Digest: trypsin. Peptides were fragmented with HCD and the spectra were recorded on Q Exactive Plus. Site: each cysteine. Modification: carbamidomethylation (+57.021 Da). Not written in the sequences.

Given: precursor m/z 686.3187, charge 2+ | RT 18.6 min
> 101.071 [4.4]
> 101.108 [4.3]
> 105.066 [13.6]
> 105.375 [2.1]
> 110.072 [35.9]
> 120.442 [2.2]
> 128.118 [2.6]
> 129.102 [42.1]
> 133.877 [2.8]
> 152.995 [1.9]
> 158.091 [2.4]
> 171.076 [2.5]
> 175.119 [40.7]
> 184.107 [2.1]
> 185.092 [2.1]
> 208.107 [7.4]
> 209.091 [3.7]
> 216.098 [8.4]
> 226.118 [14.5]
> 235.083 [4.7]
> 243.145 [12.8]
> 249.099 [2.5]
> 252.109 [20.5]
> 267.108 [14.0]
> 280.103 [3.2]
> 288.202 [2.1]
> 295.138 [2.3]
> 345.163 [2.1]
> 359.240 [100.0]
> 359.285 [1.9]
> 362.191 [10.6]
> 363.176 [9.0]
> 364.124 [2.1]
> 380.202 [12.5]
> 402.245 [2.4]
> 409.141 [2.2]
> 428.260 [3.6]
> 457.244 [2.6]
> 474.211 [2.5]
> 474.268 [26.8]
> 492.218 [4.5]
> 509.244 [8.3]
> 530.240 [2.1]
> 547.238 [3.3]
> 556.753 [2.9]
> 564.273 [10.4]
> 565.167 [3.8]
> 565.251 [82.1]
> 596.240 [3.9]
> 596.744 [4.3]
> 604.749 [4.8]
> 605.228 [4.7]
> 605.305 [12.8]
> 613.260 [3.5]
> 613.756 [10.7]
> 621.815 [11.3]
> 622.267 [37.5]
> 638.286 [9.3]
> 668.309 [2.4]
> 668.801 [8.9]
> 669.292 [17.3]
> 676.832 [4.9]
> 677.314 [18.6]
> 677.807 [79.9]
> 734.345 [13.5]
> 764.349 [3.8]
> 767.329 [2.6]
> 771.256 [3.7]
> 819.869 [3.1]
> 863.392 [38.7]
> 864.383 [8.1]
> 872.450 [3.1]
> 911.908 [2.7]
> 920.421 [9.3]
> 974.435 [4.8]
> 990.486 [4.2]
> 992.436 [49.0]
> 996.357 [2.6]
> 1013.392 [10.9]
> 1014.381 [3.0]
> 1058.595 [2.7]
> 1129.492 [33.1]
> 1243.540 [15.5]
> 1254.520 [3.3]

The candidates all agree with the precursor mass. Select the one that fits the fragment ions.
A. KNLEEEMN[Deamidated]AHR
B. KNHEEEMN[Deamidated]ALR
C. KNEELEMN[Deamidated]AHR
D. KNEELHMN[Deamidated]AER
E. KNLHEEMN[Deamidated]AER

KNHEEEMN[Deamidated]ALR, labeled B. Number of matched b and y ions: 6 for A, 18 for B, 6 for C, 6 for D and 6 for E.

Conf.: very high
Fragment annotation:
101.11: a1
110.07: Imm-H
158.09: y1-NH3
175.12: y1
226.12: b2-NH3
243.15: b2
249.10: internal-HE-H2O
252.11: internal-NH
267.11: internal-HE
288.20: y2
359.24: y3
362.19: b3-H2O
363.18: b3-NH3
380.20: b3
457.24: y4-NH3
474.27: y4
492.22: b4-NH3
509.24: b4
565.25: y9²⁺
605.31: y5
613.26: y10-H2O²⁺
613.76: y10-NH3²⁺
622.27: y10²⁺
638.29: b5
677.31: prec-H2O²⁺
677.81: prec-NH3²⁺
734.35: y6
767.33: b6
863.39: y7
974.44: y8-H2O
992.44: y8
996.36: b8-NH3
1013.39: b8
1129.49: y9
1243.54: y10